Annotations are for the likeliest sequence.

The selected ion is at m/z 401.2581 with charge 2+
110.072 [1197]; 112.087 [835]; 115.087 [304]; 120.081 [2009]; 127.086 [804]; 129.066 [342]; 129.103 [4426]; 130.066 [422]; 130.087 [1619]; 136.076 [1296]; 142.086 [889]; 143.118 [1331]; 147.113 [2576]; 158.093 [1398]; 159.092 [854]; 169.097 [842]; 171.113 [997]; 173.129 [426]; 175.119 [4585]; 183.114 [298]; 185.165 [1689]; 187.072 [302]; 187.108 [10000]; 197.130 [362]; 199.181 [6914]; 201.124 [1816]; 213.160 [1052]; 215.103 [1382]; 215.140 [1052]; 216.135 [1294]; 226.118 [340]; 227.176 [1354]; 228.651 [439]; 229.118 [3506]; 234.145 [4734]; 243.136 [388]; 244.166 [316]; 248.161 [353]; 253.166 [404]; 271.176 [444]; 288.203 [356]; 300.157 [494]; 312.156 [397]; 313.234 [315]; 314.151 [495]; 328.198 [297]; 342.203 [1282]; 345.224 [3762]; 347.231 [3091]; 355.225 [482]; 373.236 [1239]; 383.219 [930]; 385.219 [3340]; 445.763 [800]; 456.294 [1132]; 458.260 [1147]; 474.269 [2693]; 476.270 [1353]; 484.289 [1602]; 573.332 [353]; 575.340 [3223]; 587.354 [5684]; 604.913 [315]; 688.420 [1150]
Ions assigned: y1 +K = 147.113, y2 +S = 234.145, y3 +L = 347.231, y4 +E = 476.270, y5 +V = 575.340, y6 +L = 688.420, b2 +LL = 227.176, y1-H2O = 129.103, y1-NH3 = 130.087, y2-H2O = 216.135, y4-H2O = 458.260, a2 = 199.181, LVE internal = 342.203
Match: LLVELSK, probability 99%
Formula: C37H68N8O11
Calculated mass: 800.5008 Da
Mass error: +1.1 ppm
Bonds covered: 6 of 6
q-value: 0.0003
Precursor neutral mass: 800.502 Da

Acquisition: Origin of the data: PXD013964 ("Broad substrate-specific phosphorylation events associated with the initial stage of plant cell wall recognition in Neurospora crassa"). The analysed material came from Neurospora crassa. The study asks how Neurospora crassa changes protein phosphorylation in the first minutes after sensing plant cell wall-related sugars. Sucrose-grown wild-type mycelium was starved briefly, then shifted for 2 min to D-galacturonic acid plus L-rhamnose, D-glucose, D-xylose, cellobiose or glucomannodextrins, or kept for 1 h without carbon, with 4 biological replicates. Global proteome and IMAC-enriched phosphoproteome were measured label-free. Sample details: strain: FGSC 2489; genotype: wild type; medium: Vogel's salts, pre-grown on 2% sucrose; treatment: D-galacturonic acid + L-rhamnose; dose: 1 mM each; time: 2 minute. The protein sample was treated with trypsin for digestion. The mass spectrometer was Q Exactive.